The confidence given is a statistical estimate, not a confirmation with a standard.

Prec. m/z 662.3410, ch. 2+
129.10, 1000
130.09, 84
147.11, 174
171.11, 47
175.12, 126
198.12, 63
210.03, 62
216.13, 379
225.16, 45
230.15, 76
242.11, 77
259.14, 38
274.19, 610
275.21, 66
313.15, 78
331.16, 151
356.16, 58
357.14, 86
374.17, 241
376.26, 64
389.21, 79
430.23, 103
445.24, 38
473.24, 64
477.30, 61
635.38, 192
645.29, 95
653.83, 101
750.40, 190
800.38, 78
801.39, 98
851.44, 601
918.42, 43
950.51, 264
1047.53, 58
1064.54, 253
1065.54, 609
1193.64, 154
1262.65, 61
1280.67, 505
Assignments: y1 at 147.11, y2 at 275.21, y3 at 376.26, y4 at 477.30, y6 at 635.38, y7 at 750.40, y8 at 851.44, y9 at 950.51, y10 at 1065.54, y11 at 1193.64, b2 at 259.14, b3 at 374.17, b4 at 473.24, y1-H2O at 129.10, y1-NH3 at 130.09, y10-H2O at 1047.53, b2-NH3 at 242.11, b3-H2O at 356.16, b3-NH3 at 357.14, a4 at 445.24, precursor-NH3++ at 653.83, internal TK at 230.15
Peptide: [Carbamyl]-SKDVTDSATTKK
P(correct): 85%
Calculated mass: 1322.6678 Da
Matched intensity: 60%
Order taken from the database: S7-A8

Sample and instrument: Species in the dataset: Chlamydomonas reinhardtii and Saccharomyces cerevisiae. Sample conditions: material: cell lysate; medium: full medium with 2% glucose; extract: GFP-Trap co-immunoprecipitation, on-bead tryptic digest. Proteolysis was carried out with trypsin. The experiment used Q Exactive HF as its mass spectrometer. Multiply charged fragments may be listed at their singly charged m/z, since the data were charge-deconvoluted.